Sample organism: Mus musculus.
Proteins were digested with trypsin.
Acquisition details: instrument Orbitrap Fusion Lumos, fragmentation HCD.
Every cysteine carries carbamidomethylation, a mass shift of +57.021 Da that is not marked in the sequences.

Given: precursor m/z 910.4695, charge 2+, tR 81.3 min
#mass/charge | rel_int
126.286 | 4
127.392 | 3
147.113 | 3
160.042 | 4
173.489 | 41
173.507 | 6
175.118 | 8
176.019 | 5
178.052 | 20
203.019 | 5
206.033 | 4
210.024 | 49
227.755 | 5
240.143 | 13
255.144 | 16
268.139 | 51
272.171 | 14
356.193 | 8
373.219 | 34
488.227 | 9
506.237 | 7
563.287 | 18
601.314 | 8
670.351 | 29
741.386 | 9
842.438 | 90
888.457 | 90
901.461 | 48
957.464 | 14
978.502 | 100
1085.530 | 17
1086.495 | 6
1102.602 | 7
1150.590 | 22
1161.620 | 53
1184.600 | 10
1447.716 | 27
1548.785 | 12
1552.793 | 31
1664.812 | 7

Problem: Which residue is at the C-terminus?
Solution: Arginine [R].

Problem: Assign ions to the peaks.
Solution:
y1 +R	175.118
y2 +P	272.171
y3 +T	373.219
y6 +PAE	670.351
y7 +A	741.386
y8 +T	842.438
y9 +D	957.464
y10 +Q	1085.530
y11 +V	1184.600
y15	1552.793
b2 +[-17.0265]-QR	268.139
b9	978.502
b11 +TA	1150.590
b14 +PAE	1447.716
b15 +T	1548.785
y2-NH3	255.144
y3-NH3	356.193
b5-NH3	506.237
a2	240.143
precursor-H2O^2+	901.461

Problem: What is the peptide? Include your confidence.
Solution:
1) [-17.0265]-QRPASLVQDTAPAETPR (99%)

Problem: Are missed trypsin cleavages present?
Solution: Missed cleavages: none.